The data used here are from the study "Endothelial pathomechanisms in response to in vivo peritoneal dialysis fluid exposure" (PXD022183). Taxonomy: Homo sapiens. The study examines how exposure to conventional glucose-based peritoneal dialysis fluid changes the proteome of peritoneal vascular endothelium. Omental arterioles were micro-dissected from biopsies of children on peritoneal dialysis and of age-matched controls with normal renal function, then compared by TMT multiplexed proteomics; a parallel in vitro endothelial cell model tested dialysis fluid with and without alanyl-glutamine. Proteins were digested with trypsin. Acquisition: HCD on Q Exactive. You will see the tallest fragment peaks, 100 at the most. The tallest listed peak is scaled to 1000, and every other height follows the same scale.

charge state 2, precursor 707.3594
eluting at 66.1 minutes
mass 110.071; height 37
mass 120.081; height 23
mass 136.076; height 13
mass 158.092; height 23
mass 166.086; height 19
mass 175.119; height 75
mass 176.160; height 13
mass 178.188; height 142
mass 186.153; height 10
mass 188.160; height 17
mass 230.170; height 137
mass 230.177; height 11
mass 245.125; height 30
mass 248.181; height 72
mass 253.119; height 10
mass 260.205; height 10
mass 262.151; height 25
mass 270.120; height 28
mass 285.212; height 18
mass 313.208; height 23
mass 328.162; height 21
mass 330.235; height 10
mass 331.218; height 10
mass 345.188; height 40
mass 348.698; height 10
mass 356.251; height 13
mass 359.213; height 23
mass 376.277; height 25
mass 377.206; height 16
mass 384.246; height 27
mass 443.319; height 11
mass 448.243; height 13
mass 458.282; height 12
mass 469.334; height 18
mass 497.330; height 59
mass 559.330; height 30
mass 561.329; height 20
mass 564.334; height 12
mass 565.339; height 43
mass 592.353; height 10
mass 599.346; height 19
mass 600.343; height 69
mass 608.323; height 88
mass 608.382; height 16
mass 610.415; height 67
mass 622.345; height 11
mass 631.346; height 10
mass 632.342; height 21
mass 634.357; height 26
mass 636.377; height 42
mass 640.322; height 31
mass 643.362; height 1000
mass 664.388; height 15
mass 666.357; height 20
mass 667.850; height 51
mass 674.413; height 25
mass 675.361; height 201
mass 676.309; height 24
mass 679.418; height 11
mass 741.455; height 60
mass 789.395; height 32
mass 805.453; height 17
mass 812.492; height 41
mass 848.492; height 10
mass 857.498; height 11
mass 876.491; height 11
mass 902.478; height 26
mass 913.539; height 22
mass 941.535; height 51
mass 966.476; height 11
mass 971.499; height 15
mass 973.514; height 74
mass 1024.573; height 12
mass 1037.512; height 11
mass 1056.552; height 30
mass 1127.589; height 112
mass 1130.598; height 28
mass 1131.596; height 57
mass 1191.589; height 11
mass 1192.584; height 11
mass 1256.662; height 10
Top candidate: [TMT6plex]-M[Oxidation]ALLMAEM[Oxidation]SR [highly likely, 90%]
Chemical formula: C55[13C]4H105N14[15N]O18S3
Monoisotopic mass: 1412.7029 Da
Precursor mass error: +1.0 ppm
Share of listed intensity explained: 31%
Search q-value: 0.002
Source protein: Vinculin (VCL, P18206)
Location: 994-1003
Neutral mass: 1412.704 Da
Assigned peaks: 158.092 = y1-17, 175.119 = y1, 230.170 = intact tag, 245.125 = y2-17, 262.151 = y2, 345.188 = y3-64, 377.206 = b1, 384.246 = b2-64, 448.243 = b2, 497.330 = b3-64, 561.329 = b3, 610.415 = b4-64, 674.413 = b4, 675.361 = p-64^2+, 676.309 = y6-64, 741.455 = b5-64, 789.395 = y7-64, 805.453 = b5, 812.492 = b6-64, 848.492 = a6, 876.491 = b6, 902.478 = y8-64, 941.535 = b7-64, 966.476 = y8, 973.514 = y9-64, 1037.512 = y9